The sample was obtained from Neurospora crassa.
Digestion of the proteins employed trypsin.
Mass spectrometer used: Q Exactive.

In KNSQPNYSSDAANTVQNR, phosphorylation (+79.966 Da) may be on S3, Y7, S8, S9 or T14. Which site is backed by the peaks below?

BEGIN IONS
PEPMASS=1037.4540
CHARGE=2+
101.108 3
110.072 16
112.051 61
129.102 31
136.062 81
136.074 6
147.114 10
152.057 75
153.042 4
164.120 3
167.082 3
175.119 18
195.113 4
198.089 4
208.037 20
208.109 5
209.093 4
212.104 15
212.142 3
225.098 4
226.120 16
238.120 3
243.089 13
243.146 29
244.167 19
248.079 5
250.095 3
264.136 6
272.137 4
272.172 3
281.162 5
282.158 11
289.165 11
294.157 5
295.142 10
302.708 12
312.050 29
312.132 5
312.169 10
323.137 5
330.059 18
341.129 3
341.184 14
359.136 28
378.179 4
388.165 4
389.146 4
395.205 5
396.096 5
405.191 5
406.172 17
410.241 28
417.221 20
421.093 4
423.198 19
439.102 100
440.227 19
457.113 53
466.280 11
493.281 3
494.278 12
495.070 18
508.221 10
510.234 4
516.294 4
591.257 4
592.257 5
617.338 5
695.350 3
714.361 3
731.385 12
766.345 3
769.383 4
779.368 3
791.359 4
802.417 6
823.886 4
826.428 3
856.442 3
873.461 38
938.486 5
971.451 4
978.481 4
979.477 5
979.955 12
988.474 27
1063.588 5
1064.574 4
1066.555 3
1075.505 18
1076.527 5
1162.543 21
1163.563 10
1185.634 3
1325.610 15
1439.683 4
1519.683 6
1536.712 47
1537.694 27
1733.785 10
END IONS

The modification lies on S3, hence KNS(+79.97)QPNYSSDAANTVQNR. For y12 at 1325.610 and y14 at 1536.712, S3 gives a match and placement on Y7 gives none. The observation of y11 at 1162.543, y12 at 1325.610 and y14 at 1536.712 is consistent with S3 and inconsistent with S8. y10 at 1075.505, y11 at 1162.543 and y14 at 1536.712 can be matched with the modification on S3, but not with it on S9.

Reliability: confident
Ions assigned: {"a1": 101.108, "imm(Y)": 136.074, "y1": 175.119, "b2-NH3": 226.120, "b2": 243.146, "y2-NH3": 272.137, "y2": 289.165, "b3-H3PO4": 312.169, "y3": 417.221, "b4-H3PO4": 440.227, "y4": 516.294, "y5": 617.338, "y6-NH3": 714.361, "y6": 731.385, "y7": 802.417, "y15-H2O++": 823.886, "y8-NH3": 856.442, "y8": 873.461, "y9-NH3": 971.451, "y9": 988.474, "y10": 1075.505, "y11": 1162.543, "y12": 1325.610, "y14-NH3": 1519.683, "y14": 1536.712, "y16-H3PO4": 1733.785}